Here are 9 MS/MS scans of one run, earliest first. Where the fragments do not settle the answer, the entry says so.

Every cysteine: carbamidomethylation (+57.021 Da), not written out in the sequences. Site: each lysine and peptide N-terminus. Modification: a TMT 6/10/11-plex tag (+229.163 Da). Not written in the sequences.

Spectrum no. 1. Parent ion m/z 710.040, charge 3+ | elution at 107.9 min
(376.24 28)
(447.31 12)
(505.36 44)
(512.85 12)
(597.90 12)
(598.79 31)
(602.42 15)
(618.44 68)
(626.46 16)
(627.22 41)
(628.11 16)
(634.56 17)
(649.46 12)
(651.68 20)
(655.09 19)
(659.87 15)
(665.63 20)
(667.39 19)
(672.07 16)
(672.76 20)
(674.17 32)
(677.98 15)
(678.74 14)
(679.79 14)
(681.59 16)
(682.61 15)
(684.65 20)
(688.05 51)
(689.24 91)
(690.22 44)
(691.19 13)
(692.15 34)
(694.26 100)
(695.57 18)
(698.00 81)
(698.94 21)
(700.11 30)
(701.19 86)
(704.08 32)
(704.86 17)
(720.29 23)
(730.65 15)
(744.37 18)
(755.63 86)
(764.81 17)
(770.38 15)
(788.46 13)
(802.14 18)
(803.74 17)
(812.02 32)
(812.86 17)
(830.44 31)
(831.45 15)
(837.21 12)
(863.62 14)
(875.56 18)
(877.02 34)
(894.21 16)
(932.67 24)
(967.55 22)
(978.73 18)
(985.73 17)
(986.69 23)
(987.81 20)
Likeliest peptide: GWEVEHGGNGWAIEK with an M+1 precursor
Conf.: 0.70
Other candidates: GWEVEHGGN[Deamidated]GWAIEK (confidence 0.30)
A deamidated peptide is hard to tell from a heavier isotope of the unmodified one.
Fragment assignments (best match): y1 at 376.24, y2 at 505.36, y3 at 618.44, y4 at 689.24, y5 at 875.56, y6 at 932.67, y10^2 at 649.46, b3 at 602.42, b5 at 830.44, b6 at 967.55, b7^2 at 512.85, b10^2 at 627.22, b12^2 at 755.63, b13^2 at 812.02, p-H2O^3 at 704.08, y4 isotope at 690.22, b5 isotope at 831.45

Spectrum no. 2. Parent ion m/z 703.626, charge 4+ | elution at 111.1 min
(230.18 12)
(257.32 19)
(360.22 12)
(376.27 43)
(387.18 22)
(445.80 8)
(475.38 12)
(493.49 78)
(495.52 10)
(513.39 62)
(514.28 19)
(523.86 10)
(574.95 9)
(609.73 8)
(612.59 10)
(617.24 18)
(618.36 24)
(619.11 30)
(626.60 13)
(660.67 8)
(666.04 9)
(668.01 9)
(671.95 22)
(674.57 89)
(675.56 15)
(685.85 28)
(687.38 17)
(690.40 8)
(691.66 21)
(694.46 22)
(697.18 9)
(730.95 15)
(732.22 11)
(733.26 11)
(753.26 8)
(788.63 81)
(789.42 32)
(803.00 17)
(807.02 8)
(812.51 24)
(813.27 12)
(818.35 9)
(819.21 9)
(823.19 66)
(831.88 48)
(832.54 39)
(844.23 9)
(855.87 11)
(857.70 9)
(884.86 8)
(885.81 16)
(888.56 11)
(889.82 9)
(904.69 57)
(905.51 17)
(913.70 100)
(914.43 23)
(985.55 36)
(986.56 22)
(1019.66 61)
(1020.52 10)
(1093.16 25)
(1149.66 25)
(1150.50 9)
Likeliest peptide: KESSVGGEDLDSYPDFLHK with an M+1 precursor
Conf.: 0.99
Fragment assignments: y1 at 376.27, y2 at 513.39, y2^2 at 257.32, y3 at 626.60, y5 at 888.56, y6 at 985.55, y6^2 at 493.49, y7^2 at 574.95, y8^2 at 618.36, b4^2 at 445.80, b6^2 at 523.86, b9^2 at 674.57, b10^2 at 730.95, b11^2 at 788.63, b12^2 at 831.88, b13^2 at 913.70, b15^2 at 1019.66, b16^2 at 1093.16, b17^2 at 1149.66, b12-H2O^2 at 823.19, b13-H2O^2 at 904.69, y2 isotope at 514.28, y6 isotope at 986.56

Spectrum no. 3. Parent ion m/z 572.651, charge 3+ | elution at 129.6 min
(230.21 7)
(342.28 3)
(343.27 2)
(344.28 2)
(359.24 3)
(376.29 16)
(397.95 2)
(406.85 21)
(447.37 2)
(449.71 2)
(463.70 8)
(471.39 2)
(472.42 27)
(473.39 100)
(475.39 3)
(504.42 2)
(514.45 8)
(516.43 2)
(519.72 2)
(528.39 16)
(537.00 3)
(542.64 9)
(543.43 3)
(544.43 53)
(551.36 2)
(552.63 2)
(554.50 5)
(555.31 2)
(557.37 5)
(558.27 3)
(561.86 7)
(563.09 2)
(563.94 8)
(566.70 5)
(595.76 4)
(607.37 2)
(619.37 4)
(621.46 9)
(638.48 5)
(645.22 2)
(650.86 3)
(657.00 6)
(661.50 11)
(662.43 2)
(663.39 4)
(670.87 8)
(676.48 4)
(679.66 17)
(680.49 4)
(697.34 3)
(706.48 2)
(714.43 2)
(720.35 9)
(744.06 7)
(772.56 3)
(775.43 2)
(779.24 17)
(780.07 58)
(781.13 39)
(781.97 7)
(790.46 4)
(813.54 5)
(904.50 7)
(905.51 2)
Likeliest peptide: EAFVVEEWVK and a sodium ion in place of a proton (+21.982 Da), position not fixed by the fragments
Conf.: 0.40
Fragment assignments: y1 at 376.29, y2 at 475.39, y3 at 661.50, y4^2 at 406.85, y5^2 at 471.39, y9^2 at 679.66, b4 at 676.48, b5 at 775.43, b6 at 904.50, b7^2 at 528.39, b8^2 at 621.46, y3 isotope at 662.43, b6 isotope at 905.51

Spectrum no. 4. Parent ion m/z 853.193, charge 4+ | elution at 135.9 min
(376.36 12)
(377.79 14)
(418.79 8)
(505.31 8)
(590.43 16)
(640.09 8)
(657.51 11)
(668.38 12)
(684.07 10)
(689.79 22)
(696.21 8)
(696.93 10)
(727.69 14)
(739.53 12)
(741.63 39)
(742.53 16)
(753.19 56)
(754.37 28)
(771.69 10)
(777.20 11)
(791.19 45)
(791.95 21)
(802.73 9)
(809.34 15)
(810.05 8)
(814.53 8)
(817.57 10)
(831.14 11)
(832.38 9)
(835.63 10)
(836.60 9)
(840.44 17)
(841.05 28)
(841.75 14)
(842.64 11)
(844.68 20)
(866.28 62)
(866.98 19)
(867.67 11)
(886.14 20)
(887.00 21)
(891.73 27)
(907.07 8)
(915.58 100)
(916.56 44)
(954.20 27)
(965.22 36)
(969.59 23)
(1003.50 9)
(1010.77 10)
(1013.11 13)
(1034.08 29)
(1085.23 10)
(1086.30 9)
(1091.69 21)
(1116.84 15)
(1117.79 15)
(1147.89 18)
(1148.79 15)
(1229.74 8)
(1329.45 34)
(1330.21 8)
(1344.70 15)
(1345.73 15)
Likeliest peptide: AALAGGTTMIIDHVVPEPESSLTEAYEK with a sodium ion in place of a proton (+21.982 Da); the site is not settled
Conf.: 0.90
Fragment assignments: y1 at 376.36, y2 at 505.31, y3 at 668.38, y4 at 739.53, y6 at 969.59, y11^2 at 753.19, y12^2 at 817.57, y13^2 at 866.28, y14^2 at 915.58, y15^2 at 965.22, y18^2 at 1147.89, b9 at 1003.50, b11 at 1229.74, b12 at 1344.70, b13^2 at 741.63, b14^2 at 791.19, b15^2 at 840.44, b12 isotope at 1345.73

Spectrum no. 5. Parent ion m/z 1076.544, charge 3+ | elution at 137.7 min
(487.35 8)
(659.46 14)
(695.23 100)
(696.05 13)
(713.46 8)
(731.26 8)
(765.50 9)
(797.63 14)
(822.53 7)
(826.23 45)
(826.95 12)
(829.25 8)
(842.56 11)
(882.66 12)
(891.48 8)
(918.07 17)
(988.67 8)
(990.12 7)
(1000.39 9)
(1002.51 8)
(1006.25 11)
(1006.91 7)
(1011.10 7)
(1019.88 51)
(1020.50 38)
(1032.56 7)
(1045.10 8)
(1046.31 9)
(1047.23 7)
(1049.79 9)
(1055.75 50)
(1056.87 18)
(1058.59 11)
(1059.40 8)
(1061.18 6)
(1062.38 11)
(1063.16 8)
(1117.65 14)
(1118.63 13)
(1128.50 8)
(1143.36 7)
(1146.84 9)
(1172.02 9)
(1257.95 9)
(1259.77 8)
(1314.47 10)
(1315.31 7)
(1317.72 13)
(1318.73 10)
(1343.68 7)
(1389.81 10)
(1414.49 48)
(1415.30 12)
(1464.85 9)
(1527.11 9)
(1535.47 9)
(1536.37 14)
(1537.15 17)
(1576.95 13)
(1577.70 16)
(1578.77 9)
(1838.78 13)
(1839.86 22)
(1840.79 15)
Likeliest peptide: AVSIIECDMNVDFDAPLGYKEPER with an M+1 precursor
Conf.: 0.98
Fragment assignments: y9 at 1317.72, y9^2 at 659.46, y10^2 at 695.23, y12^2 at 826.23, y15^2 at 990.12, y16^2 at 1055.75, y19^2 at 1257.95, y20^2 at 1314.47, y22^2 at 1414.49, b3 at 487.35, b5 at 713.46, b6 at 842.56, b7 at 1002.51, b8 at 1117.65, b12 at 1576.95, b14 at 1838.78, b23^2 at 1527.11, y6-H2O at 1032.56, y9 isotope at 1318.73

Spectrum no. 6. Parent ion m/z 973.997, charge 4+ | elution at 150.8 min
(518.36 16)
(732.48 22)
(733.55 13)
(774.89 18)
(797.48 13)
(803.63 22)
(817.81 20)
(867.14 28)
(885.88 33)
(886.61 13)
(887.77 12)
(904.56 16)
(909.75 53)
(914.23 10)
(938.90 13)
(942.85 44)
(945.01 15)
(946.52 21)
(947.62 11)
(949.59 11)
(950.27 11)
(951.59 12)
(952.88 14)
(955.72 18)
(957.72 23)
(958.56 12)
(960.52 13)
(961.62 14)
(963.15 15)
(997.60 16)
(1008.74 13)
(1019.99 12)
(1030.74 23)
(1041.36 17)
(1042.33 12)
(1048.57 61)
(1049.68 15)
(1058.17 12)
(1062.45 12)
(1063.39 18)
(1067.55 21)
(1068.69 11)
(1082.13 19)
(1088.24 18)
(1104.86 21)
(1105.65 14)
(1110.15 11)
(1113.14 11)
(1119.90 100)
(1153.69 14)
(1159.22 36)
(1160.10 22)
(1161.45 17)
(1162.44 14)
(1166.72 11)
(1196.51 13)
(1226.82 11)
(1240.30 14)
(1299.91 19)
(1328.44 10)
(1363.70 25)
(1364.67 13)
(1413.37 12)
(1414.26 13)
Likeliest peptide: DFITEICKDDQEQQLEFGAVYTATITEIR with an M+1 precursor
Conf.: 0.95
Fragment assignments: y4 at 518.36, y6 at 732.48, y7 at 803.63, y8 at 904.56, y9 at 1067.55, y10 at 1166.72, b17^2 at 1299.91, b18^2 at 1328.44, b19^2 at 1363.70, b20^2 at 1413.37, y6 isotope at 733.55, y9 isotope at 1068.69

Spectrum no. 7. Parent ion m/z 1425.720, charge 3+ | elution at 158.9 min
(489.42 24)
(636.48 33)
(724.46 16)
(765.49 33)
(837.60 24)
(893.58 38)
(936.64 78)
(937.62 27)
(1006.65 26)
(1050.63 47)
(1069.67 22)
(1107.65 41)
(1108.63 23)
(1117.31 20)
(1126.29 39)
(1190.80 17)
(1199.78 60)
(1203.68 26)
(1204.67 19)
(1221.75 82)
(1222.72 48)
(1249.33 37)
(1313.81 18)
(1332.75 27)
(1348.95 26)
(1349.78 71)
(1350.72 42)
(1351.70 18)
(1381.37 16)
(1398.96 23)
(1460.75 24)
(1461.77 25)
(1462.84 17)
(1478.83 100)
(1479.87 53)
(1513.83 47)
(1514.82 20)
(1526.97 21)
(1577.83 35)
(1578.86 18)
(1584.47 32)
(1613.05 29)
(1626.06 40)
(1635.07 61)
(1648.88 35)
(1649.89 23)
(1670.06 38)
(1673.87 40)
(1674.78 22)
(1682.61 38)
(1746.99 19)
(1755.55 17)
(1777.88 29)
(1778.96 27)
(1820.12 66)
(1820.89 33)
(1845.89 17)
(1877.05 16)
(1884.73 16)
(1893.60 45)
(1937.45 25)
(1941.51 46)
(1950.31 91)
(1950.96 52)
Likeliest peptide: ATPPQIVNGDQYCGDYELFVEAVEQNTLQEFLK with an M+1 precursor
Conf.: 0.90
Other candidates: ATPPQIVN[Deamidated]GDQYCGDYELFVEAVEQNTLQEFLK (confidence 0.10)
A deamidated peptide is hard to tell from a heavier isotope of the unmodified one.
Fragment assignments (best match): y2 at 489.42, y3 at 636.48, y4 at 765.49, y5 at 893.58, y6 at 1006.65, y8 at 1221.75, y9 at 1349.78, y10 at 1478.83, y11 at 1577.83, y12 at 1648.88, y13 at 1777.88, y14 at 1877.05, y21^2 at 1381.37, y23^2 at 1526.97, y25^2 at 1613.05, y26^2 at 1670.06, b5 at 724.46, b6 at 837.60, b7 at 936.64, b8 at 1050.63, b12 at 1513.83, b13 at 1673.87, b15 at 1845.89, b18^2 at 1126.29, b19^2 at 1199.78, b20^2 at 1249.33, b21^2 at 1313.81, b23^2 at 1398.96, b27^2 at 1635.07, b29^2 at 1755.55, b30^2 at 1820.12, b31^2 at 1893.60, b32^2 at 1950.31, y8-H2O at 1203.68, y10-H2O at 1460.75, y10-NH3 at 1461.77, b18-H2O^2 at 1117.31, b19-H2O^2 at 1190.80, b27-H2O^2 at 1626.06, b28-H2O^2 at 1682.61, y7 or b9 at 1107.65, b11-H2O or y9-NH3 at 1332.75, y24^2 or b26^2 at 1584.47, b7 isotope at 937.62, y10 isotope at 1479.87, b12 isotope at 1514.82, y11 isotope at 1578.86, y12 isotope at 1649.89, b13 isotope at 1674.78, y13 isotope at 1778.96

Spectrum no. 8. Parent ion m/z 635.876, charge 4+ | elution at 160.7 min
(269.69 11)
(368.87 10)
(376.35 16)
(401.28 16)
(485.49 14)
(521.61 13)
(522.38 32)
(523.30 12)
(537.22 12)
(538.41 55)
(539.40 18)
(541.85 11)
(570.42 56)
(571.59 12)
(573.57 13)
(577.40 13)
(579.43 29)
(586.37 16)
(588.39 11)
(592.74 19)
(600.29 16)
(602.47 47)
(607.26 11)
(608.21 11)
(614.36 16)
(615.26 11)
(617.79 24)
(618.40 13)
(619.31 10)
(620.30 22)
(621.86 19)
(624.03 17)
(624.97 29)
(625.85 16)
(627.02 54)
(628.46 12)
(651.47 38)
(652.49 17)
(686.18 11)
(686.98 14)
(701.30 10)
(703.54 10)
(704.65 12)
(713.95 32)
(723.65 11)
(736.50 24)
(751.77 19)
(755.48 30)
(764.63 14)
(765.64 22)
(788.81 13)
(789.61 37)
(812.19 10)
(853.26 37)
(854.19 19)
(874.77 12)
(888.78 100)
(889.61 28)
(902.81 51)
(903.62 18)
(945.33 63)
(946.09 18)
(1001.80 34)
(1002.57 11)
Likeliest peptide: EYITPFIRPVMQALLHIIR with an M+1 precursor
Conf.: 0.99
Fragment assignments: y3 at 401.28, y4 at 538.41, y5 at 651.47, y6 at 764.63, y15^2 at 902.81, y15^3 at 602.47, b2 at 522.38, b4 at 736.50, b10^2 at 723.65, b12^2 at 853.26, b13^2 at 888.78, b14^2 at 945.33, b15^2 at 1001.80, b16^3 at 713.95, b2 isotope at 523.30, y4 isotope at 539.40, y5 isotope at 652.49

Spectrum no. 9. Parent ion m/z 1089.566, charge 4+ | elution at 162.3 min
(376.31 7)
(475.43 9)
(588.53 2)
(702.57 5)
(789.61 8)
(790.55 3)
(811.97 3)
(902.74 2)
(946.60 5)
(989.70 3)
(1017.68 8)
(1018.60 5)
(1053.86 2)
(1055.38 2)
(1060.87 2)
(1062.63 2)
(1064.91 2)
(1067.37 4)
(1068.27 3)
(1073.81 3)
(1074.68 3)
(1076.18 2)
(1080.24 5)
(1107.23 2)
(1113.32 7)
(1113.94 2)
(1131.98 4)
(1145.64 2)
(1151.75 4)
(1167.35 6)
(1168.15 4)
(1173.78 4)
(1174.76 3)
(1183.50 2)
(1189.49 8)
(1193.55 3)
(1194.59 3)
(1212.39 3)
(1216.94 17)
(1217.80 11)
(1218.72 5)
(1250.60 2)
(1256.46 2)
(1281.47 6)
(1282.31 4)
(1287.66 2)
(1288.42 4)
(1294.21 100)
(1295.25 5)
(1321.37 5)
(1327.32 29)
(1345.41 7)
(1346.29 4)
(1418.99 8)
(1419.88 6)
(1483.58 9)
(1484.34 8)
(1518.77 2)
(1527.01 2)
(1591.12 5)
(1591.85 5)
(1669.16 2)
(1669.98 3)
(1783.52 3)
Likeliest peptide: ENIEEFAMGPEEAVKEAVEQFESQGVDLSNIVK with an M+2 precursor
Conf.: 0.90
Fragment assignments: y1 at 376.31, y2 at 475.43, y3 at 588.53, y4 at 702.57, y5 at 789.61, y6 at 902.74, y7 at 1017.68, y9 at 1173.78, y31^3 at 1294.21, b7 at 1062.63, b8 at 1193.55, b9 at 1250.60, b17^2 at 1167.35, b18^2 at 1216.94, b20^2 at 1345.41, b21^2 at 1418.99, b22^2 at 1483.58, y5 isotope at 790.55, y7 isotope at 1018.60, y9 isotope at 1174.76, b8 isotope at 1194.59

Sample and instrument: Species sampled: Homo sapiens. Digested with trypsin. The spectra come from Orbitrap Fusion Lumos, and fragmentation was by CID. Expect fragment mass errors of up to 0.5 m/z.